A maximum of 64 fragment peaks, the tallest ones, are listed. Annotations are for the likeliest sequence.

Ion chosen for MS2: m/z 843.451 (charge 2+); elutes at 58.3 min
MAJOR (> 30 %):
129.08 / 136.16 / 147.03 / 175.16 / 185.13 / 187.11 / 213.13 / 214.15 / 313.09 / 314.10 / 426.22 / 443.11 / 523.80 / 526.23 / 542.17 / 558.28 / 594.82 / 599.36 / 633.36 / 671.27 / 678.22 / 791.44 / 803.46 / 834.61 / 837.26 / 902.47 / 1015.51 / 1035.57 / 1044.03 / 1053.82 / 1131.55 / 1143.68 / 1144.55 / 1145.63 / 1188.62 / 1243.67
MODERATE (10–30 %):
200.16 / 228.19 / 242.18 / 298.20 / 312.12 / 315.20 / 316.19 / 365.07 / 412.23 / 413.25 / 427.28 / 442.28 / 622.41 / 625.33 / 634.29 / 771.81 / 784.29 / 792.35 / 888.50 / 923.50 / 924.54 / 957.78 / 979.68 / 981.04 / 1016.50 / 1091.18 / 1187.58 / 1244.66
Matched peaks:
y1 +K: 147.03
y5: 633.36
y7 +GI: 803.46
y8 +V: 902.47
y9 +I: 1015.51
y10 +E: 1144.55
y11 +V: 1243.67
y11²⁺: 622.41
b2 +(+27.99)-VG: 185.13
b3 +E: 314.10
b4 +E: 443.11
b5 +V: 542.17
b6 +E: 671.27
b7 +I: 784.29
y1-H2O: 129.08
precursor-H2O²⁺: 834.61
y9 M+1: 1016.50
y10 M+1: 1145.63
y11 M+1: 1244.66
Matches:
1. (+27.99)-VGEEVEIVGIKETQK (confidence 0.85)
2. anything else (confidence 0.15)
Mods: formylation on the N-terminus | Chemical formula: C73H124N18O27 | Theoretical neutral mass: 1684.8883 Da | Bond coverage: 9 of 14 | Residues the ladder does not order: V1-G2, G9-I10, K11-Q14

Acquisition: Digestion of the proteins employed trypsin. Peptides were fragmented with HCD and the spectra were recorded on Orbitrap Fusion. MS2 resolution: low (0.5 m/z tolerance).